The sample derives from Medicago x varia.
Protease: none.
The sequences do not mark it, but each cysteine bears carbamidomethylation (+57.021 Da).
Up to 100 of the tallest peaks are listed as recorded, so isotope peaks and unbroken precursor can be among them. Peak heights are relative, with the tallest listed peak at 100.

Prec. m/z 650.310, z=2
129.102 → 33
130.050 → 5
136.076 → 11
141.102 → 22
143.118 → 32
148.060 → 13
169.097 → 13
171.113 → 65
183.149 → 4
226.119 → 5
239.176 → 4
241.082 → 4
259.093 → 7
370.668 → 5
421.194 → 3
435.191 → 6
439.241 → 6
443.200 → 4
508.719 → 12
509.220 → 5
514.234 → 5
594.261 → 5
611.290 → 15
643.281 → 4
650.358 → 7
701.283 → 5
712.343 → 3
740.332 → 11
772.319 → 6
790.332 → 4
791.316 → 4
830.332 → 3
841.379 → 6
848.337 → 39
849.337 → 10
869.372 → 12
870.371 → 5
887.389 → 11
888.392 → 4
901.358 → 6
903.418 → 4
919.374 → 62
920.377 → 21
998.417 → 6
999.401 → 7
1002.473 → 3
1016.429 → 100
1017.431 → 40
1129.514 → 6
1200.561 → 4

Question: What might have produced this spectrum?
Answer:
1) VALPAGGRGDEEE [almost certain]

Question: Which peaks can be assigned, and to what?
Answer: y10 at 1016.429 | b2 at 171.113 | y9 at 919.374 | y10 13C at 1017.431 | y8 at 848.337 | a2 at 143.118 | internal PA-CO at 141.102 | y9 13C at 920.377 | y1 at 148.060 | internal PA at 169.097 | y10^2+ at 508.719 | y8 13C at 849.337 | y2-H2O at 259.093 | y10-NH3 at 999.401 | y11 at 1129.514 | y10-H2O at 998.417 | y9-H2O at 901.358 | internal PAGGR at 439.241 | y1-H2O at 130.050 | internal PAG at 226.119 | y10^2+ 13C at 509.220 | y7 at 791.316 | y8-H2O at 830.332

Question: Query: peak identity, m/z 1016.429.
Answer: The ion y10 accounts for m/z 1016.429: the last 10 residues (PAGGRGDEEE), charge 1+.